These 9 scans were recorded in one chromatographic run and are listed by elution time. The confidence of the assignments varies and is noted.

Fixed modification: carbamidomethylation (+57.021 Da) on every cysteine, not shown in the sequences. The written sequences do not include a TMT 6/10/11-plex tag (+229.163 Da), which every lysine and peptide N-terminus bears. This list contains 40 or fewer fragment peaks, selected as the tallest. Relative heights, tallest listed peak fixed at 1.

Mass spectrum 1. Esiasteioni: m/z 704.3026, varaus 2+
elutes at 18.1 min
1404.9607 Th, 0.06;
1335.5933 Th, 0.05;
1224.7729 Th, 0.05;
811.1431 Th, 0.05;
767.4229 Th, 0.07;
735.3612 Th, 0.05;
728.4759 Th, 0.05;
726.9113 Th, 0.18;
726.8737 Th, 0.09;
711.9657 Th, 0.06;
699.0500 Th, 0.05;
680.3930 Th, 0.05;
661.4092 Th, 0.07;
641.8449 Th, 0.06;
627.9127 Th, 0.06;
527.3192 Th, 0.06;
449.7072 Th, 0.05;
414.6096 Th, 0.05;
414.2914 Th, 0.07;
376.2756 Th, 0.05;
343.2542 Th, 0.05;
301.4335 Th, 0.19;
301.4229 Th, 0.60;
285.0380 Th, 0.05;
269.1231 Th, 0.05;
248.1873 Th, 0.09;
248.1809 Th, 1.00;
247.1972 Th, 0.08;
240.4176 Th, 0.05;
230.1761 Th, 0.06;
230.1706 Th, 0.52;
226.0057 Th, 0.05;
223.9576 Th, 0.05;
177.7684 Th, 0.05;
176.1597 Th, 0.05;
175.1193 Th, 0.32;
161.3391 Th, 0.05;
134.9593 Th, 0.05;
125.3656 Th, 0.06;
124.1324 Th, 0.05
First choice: unidentified

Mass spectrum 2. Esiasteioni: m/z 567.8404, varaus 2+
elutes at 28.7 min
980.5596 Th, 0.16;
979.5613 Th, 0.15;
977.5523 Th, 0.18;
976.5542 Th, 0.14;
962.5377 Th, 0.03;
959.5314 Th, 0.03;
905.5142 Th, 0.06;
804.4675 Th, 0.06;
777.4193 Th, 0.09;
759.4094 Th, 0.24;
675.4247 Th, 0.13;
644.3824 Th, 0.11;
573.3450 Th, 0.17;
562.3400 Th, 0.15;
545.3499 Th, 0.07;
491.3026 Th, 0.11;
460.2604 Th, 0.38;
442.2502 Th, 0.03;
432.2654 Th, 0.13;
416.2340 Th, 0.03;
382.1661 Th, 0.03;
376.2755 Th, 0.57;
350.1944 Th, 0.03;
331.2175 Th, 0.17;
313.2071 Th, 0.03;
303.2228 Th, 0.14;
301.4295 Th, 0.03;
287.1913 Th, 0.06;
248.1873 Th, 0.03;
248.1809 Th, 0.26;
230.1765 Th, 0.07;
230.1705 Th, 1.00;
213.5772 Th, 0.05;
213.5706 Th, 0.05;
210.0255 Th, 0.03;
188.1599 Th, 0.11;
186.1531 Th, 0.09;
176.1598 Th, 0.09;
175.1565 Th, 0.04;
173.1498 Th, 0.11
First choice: no confident match

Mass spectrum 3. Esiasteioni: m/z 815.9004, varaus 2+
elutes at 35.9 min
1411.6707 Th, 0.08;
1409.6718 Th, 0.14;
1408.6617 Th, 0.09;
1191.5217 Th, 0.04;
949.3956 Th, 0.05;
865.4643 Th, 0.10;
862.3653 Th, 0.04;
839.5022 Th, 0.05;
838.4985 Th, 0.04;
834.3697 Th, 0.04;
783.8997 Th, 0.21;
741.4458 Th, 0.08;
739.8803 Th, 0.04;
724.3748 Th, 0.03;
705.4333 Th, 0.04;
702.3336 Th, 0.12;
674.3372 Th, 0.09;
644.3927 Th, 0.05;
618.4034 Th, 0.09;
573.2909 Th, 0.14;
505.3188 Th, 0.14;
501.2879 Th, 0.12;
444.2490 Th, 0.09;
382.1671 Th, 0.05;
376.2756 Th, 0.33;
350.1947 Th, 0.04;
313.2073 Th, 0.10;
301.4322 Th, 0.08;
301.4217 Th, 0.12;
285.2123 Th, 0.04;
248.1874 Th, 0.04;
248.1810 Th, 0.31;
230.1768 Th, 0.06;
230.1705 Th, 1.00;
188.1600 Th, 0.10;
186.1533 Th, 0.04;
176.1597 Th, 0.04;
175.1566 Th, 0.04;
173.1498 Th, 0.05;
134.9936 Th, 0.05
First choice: M[+15.9949]MEECSLEK
Match probability: 0.70
Not ruled out: MM[+15.9949]EECSLEK 0.30
The fragments leave the site open.
Identified fragments, assuming the first:
1411.6707 Th, 0.08 [unknown];
1409.6718 Th, 0.14 [unknown];
1408.6617 Th, 0.09 [unknown];
1191.5217 Th, 0.04 [b8-CH4SO];
949.3956 Th, 0.05 [b6-CH4SO];
865.4643 Th, 0.10 [y5];
862.3653 Th, 0.04 [b5-CH4SO];
839.5022 Th, 0.05 [unknown];
838.4985 Th, 0.04 [unknown];
834.3697 Th, 0.04 [unknown];
783.8997 Th, 0.21 [precursor-CH4SO++];
741.4458 Th, 0.08 [unknown];
739.8803 Th, 0.04 [unknown];
724.3748 Th, 0.03 [unknown];
705.4333 Th, 0.04 [y4];
702.3336 Th, 0.12 [b4-CH4SO];
674.3372 Th, 0.09 [unknown];
644.3927 Th, 0.05 [unknown];
618.4034 Th, 0.09 [y3];
573.2909 Th, 0.14 [b3-CH4SO];
505.3188 Th, 0.14 [y2];
501.2879 Th, 0.12 [unknown];
444.2490 Th, 0.09 [b2-CH4SO];
382.1671 Th, 0.05 [unknown];
376.2756 Th, 0.33 [y1];
350.1947 Th, 0.04 [unknown];
313.2073 Th, 0.10 [unknown];
301.4322 Th, 0.08 [unknown];
301.4217 Th, 0.12 [unknown];
285.2123 Th, 0.04 [unknown];
248.1874 Th, 0.04 [unknown];
248.1810 Th, 0.31 [unknown];
230.1768 Th, 0.06 [unknown];
230.1705 Th, 1.00 [cleaved tag];
188.1600 Th, 0.10 [unknown];
186.1533 Th, 0.04 [unknown];
176.1597 Th, 0.04 [unknown];
175.1566 Th, 0.04 [unknown];
173.1498 Th, 0.05 [unknown];
134.9936 Th, 0.05 [unknown]

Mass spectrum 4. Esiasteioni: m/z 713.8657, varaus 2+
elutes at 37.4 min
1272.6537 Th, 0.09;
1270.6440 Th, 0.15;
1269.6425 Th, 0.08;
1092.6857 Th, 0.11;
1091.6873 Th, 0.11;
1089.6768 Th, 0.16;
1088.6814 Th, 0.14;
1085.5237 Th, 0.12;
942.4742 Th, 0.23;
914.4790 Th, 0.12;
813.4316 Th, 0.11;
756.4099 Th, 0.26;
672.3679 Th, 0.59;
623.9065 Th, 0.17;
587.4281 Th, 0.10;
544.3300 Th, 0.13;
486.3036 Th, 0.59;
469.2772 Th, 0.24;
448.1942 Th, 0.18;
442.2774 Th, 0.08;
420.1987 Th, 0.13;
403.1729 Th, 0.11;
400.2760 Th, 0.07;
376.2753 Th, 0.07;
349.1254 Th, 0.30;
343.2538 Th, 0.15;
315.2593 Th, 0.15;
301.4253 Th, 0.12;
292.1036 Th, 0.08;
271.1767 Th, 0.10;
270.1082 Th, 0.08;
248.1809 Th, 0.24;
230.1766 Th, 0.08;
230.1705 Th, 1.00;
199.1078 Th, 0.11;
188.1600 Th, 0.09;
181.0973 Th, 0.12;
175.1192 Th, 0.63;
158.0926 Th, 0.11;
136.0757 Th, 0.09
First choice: unknown
Seems to contain ions of: LGSGPDGEPTIR (2+), giving 175.1192 y1, 400.2760 b2, 486.3036 y4, 544.3300 b4, 672.3679 y6, 756.4099 b6, 813.4316 b7, 942.4742 b8, 1085.5237 y11

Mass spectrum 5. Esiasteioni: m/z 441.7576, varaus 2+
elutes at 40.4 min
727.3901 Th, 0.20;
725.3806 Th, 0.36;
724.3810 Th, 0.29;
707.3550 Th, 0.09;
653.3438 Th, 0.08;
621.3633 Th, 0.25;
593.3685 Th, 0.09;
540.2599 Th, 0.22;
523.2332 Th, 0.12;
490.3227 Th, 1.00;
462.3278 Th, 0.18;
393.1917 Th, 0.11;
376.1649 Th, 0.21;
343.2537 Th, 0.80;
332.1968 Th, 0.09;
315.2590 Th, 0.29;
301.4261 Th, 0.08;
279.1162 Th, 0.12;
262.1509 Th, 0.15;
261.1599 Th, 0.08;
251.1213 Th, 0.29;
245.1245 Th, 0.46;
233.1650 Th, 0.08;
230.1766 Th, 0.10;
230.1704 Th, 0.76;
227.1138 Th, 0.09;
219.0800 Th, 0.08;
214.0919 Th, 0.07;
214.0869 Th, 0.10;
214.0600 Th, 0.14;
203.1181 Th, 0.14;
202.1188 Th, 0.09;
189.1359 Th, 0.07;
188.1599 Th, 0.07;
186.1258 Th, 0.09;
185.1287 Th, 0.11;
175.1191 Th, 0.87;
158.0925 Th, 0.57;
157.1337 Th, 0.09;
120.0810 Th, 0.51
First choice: unidentified

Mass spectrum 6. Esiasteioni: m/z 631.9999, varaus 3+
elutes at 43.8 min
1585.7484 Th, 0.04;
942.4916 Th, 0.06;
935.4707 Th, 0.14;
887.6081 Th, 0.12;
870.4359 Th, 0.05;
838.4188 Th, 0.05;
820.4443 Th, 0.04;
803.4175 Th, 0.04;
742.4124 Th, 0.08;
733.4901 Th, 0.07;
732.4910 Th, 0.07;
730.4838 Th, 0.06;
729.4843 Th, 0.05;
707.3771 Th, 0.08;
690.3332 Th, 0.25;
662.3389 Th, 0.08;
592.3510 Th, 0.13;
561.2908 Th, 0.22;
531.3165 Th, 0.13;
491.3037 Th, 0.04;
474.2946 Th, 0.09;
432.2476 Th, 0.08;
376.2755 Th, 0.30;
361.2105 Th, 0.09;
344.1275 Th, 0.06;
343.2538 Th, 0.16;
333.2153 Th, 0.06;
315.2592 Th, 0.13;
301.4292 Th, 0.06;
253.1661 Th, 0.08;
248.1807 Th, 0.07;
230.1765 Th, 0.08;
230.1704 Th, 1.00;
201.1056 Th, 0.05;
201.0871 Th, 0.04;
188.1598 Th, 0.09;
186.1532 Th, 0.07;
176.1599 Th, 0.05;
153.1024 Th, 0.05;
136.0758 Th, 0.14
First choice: MAEELRPMDTDK
Match probability: 0.99
Identified fragments:
1585.7484 Th, 0.04 [unknown];
942.4916 Th, 0.06 [b6-NH3];
935.4707 Th, 0.14 [y6];
887.6081 Th, 0.12 [unknown];
870.4359 Th, 0.05 [unknown];
838.4188 Th, 0.05 [y5];
820.4443 Th, 0.04 [unknown];
803.4175 Th, 0.04 [b5];
742.4124 Th, 0.08 [unknown];
733.4901 Th, 0.07 [unknown];
732.4910 Th, 0.07 [unknown];
730.4838 Th, 0.06 [unknown];
729.4843 Th, 0.05 [unknown];
707.3771 Th, 0.08 [y4];
690.3332 Th, 0.25 [b4];
662.3389 Th, 0.08 [a4];
592.3510 Th, 0.13 [y3];
561.2908 Th, 0.22 [b3];
531.3165 Th, 0.13 [unknown];
491.3037 Th, 0.04 [y2];
474.2946 Th, 0.09 [unknown];
432.2476 Th, 0.08 [b2];
376.2755 Th, 0.30 [y1];
361.2105 Th, 0.09 [b1];
344.1275 Th, 0.06 [internal PMD];
343.2538 Th, 0.16 [unknown];
333.2153 Th, 0.06 [a1];
315.2592 Th, 0.13 [unknown];
301.4292 Th, 0.06 [unknown];
253.1661 Th, 0.08 [unknown];
248.1807 Th, 0.07 [unknown];
230.1765 Th, 0.08 [unknown];
230.1704 Th, 1.00 [cleaved tag];
201.1056 Th, 0.05 [unknown];
201.0871 Th, 0.04 [unknown];
188.1598 Th, 0.09 [unknown];
186.1532 Th, 0.07 [unknown];
176.1599 Th, 0.05 [unknown];
153.1024 Th, 0.05 [unknown];
136.0758 Th, 0.14 [unknown]

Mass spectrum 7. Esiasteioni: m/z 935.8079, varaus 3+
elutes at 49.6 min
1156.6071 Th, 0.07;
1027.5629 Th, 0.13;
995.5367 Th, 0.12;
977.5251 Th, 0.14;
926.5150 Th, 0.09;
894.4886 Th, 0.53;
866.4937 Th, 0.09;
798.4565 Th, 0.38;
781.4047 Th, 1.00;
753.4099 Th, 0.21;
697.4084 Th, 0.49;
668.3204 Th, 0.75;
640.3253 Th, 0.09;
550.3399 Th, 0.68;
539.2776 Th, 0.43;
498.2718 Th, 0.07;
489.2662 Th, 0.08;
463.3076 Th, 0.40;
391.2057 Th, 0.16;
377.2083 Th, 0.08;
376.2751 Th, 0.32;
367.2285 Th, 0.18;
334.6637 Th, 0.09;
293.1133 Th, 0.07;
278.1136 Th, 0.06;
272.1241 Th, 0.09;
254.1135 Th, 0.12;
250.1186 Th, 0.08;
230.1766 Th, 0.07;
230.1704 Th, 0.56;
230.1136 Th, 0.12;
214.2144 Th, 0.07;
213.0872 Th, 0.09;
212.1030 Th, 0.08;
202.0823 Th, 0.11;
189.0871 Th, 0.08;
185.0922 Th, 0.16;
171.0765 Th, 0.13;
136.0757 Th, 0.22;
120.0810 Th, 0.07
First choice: unknown

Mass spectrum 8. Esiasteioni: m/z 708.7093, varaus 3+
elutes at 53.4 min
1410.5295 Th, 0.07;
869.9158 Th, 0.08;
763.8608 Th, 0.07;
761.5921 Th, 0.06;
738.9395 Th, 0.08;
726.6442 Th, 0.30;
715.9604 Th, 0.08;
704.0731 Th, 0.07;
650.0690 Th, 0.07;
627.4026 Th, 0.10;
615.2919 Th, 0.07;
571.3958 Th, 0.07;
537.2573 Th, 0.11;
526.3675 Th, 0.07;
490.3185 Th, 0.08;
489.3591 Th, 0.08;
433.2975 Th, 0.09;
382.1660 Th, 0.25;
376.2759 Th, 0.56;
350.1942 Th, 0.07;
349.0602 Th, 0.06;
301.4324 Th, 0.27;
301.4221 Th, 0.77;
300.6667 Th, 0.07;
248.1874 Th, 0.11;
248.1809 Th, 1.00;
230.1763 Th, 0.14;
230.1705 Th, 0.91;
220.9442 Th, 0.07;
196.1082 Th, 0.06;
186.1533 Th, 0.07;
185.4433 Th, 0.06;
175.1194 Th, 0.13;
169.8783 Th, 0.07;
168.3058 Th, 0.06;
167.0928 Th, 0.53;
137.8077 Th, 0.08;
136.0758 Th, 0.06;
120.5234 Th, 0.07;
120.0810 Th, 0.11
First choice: not identified

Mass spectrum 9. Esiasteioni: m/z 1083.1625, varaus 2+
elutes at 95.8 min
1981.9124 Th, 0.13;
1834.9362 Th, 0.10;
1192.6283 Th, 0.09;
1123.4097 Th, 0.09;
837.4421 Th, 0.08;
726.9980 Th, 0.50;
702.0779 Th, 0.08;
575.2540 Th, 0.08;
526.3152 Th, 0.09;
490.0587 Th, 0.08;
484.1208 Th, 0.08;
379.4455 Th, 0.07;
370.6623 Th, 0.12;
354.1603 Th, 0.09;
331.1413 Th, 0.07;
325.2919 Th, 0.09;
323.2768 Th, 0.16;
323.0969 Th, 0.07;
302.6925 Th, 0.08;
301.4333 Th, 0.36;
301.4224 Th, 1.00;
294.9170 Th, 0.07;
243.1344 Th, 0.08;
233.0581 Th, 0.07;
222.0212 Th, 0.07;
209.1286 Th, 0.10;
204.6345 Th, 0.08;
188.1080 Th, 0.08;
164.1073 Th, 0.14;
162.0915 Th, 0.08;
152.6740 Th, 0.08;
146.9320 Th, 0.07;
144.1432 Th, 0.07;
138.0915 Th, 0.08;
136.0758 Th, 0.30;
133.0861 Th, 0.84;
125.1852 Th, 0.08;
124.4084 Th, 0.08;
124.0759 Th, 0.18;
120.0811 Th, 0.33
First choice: no reliable match

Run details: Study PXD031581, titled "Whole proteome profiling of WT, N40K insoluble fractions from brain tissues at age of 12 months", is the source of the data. The sample was taken from Mus musculus. Conditions of this sample: run type: fraction series; material: hippocampus; time: 12 months of age; extract: RIPA-insoluble fraction (8 M urea, 2% SDS); tmt mix: wild type and N40K transgenic; fraction: 35. Protease: trypsin. Instrument: Q Exactive HF; fragmentation: HCD.